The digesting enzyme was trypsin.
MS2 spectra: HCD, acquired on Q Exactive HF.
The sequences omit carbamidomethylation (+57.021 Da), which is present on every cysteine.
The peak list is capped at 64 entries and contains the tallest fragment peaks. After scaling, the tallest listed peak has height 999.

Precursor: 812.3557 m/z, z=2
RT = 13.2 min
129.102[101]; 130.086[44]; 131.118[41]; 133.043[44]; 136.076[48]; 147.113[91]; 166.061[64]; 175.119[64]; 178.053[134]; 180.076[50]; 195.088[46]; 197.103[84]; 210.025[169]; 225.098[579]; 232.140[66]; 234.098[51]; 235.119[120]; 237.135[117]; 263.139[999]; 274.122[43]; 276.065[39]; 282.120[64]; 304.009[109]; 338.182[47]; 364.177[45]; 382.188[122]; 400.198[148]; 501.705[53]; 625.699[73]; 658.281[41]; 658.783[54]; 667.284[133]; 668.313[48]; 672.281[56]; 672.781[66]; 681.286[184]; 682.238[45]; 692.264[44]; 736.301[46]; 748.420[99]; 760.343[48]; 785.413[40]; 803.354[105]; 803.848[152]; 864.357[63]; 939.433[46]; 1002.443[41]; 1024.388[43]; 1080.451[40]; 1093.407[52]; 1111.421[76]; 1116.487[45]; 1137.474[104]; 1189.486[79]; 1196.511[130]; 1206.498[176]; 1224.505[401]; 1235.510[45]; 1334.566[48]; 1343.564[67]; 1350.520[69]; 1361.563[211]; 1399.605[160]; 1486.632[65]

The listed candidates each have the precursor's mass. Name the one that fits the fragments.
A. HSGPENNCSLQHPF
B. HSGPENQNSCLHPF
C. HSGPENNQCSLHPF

C, sequence HSGPENNQCSLHPF. b and y ion matches: 12 for A, 14 for B and 16 for C.

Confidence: 0.99
Peak annotations: 263.14 y2, 400.20 y3, 760.34 y6, 1002.44 y8, 1116.49 y9, 1399.61 y12, 1486.63 y13, 225.10 b2, 282.12 b3, 736.30 b7, 864.36 b8, 1024.39 b9, 1111.42 b10, 1224.51 b11, 1361.56 b12, 681.29 b12(2+), 382.19 y3-H2O, 1093.41 b10-H2O, 1206.50 b11-H2O, 1343.56 b12-H2O, 672.28 b12-H2O(2+), 197.10 a2, 1196.51 a11, 235.12 HP internal, 338.18 SLH internal, 133.04 immonium C(cam), 672.78 b12-H2O(2+) 13C